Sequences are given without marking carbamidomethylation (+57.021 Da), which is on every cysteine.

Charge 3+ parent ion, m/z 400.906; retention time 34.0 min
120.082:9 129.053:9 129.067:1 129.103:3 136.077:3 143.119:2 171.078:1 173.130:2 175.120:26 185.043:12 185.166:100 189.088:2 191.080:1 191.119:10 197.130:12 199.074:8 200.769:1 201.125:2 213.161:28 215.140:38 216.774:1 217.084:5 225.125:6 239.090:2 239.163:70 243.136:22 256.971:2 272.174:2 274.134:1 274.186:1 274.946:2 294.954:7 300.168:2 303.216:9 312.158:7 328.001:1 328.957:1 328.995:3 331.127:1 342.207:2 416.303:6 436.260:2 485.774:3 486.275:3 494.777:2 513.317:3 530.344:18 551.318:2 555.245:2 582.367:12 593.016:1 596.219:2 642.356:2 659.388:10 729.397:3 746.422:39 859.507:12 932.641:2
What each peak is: 175.120 [y1 +R], 303.216 [y2 +K], 416.303 [y3 +L], 530.344 [y4 +N], 659.388 [y5 +E], 746.422 [y6 +S], 859.507 [y7 +L], 494.777 [y8²⁺ +E], 551.318 [y9²⁺ +L], 213.161 [b2 +VL], 342.207 [b3 +E], 513.317 [y4-NH3], 642.356 [y5-NH3], 729.397 [y6-NH3], 485.774 [y8-H2O²⁺], 185.166 [a2], 173.130 [int(LS-CO)], 189.088 [int(SE-CO)], 199.074 [int(SE-H2O)], 201.125 [int(LS)], 215.140 [int(LE-CO)], 217.084 [int(SE)], 225.125 [int(LE-H2O)], 243.136 [int(LE)], 331.127 [int(SEN)], 486.275 [y8-H2O²⁺ iso1]
Assignment: VLELSENLKR (almost certain)
Formula: C52H93N15O17
Monoisotopic mass: 1199.6874 Da
Intensity explained: 65%
From protein: CMP-N-acetylneuraminate-beta-galactosamide-alpha-2,3-sialyltransferase 1 (ST3GAL1, Q11201)
Observed mass: 1199.696 Da
Order not fixed by the main ion series: none

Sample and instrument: Sample source (organism): Homo sapiens. Fragmentation = HCD.